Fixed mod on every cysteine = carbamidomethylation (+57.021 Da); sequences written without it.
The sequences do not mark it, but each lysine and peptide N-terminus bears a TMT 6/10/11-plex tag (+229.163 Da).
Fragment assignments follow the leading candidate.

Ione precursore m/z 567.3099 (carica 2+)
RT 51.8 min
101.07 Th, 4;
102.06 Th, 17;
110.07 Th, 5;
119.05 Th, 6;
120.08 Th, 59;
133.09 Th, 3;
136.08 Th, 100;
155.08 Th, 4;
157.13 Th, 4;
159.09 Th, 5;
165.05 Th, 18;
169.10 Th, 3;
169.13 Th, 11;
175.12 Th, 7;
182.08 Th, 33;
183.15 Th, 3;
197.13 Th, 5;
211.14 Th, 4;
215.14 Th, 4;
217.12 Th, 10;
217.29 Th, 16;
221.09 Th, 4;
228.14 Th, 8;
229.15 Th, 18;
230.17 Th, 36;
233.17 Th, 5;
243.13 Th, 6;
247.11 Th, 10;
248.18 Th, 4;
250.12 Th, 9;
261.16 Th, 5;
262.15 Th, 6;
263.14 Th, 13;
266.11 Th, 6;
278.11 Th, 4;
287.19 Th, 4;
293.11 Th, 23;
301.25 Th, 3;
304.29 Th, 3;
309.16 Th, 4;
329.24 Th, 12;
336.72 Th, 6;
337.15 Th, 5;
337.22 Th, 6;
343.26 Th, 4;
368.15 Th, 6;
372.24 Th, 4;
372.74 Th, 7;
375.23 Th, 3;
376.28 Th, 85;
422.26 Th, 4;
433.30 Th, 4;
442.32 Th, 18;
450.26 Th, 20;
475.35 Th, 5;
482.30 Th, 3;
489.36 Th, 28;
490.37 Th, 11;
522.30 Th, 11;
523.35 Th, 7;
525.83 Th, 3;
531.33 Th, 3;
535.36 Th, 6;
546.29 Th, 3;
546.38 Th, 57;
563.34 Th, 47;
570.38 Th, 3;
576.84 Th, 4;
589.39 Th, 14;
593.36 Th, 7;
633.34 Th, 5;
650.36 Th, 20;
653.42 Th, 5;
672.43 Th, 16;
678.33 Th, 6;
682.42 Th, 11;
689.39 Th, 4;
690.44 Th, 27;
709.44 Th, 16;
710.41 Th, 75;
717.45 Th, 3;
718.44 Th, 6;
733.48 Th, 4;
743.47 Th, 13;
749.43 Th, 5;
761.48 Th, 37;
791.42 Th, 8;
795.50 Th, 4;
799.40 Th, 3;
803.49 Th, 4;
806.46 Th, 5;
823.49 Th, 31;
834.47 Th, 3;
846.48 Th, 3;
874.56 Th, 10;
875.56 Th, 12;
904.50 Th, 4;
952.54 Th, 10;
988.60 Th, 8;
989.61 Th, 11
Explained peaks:
m/z 102.06: imm(E)
m/z 120.08: imm(F)
m/z 136.08: imm(Y)
m/z 182.08: y1
m/z 230.17: intact tag
m/z 287.19: b1
m/z 293.11: y2-H2O
m/z 422.26: a2
m/z 450.26: b2
m/z 563.34: b3
m/z 682.42: a4
m/z 710.41: b4
m/z 795.50: a5
m/z 823.49: b5
m/z 952.54: b6
Top candidate: GYIFLEY
Estimated probability: 95%
Elemental formula: C54[13C]4H81N8[15N]O14
Theoretical neutral mass: 1132.6008 Da
Error: +4.0 ppm
Backbone bonds with an ion: 6 of 6
From protein: Eukaryotic translation initiation factor 3 subunit B (Eif3b, Q4G061)
Location: 214-220
Taxon: Rattus norvegicus
Stretches of unproven order: none

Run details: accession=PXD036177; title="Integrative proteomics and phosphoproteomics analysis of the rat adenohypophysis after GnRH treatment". The sample was taken from Rattus norvegicus. Sample details: material: adenohypophysis; multiplexed conditions: negative control and GnRH (gonadorelin) treated. The sample was digested using trypsin. Precursors were fragmented using HCD; instrument: Q Exactive HF.